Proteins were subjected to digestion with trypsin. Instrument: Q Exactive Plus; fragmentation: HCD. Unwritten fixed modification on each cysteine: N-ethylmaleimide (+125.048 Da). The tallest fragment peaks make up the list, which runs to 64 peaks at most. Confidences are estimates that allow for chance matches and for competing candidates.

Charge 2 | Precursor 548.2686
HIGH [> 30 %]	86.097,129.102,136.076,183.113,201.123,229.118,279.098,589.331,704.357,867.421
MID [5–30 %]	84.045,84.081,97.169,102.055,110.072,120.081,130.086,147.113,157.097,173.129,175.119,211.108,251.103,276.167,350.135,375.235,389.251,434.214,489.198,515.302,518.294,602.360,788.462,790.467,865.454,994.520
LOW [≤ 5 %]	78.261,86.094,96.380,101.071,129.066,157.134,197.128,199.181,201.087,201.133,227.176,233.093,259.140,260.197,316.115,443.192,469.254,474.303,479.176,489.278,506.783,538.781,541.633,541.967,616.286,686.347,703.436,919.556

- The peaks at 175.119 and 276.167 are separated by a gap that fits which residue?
  They sit 101.048 apart, and that matches threonine (T) (residue mass 101.048).

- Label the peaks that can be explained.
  {"y1 +R": 175.119, "y2 +T": 276.167, "y3 +L": 389.251, "y4 +E": 518.294, "y5 +A": 589.331, "y6 +D": 704.357, "y7 +Y": 867.421, "y7 2+": 434.214, "b2 +EV": 229.118, "y2-NH3": 259.140, "y6-H2O": 686.347, "b2-H2O": 211.108, "b4-H2O": 489.198, "a1": 102.055, "a2": 201.123, "AE internal": 201.087, "YD-CO internal": 251.103, "YD internal": 279.098, "DAE internal": 316.115, "YDA internal": 350.135, "YDAE internal": 479.176, "imm. E-H2O": 84.045, "imm. L/I": 86.097, "imm. Y": 136.076}

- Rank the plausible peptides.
  EVYDAELTR [confident, 99%]

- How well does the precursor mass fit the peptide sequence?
  Compared with the calculated m/z (548.2695), the error amounts to -1.6 ppm.

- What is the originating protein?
  Trifunctional purine biosynthetic protein adenosine-3 (Gart, P00967), residues 1220 to 1228 (not unique: other genes encoding it, 1).

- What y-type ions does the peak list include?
  y1, y2, y3, y4, y5, y6 and y7.

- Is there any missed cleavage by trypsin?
  None were missed.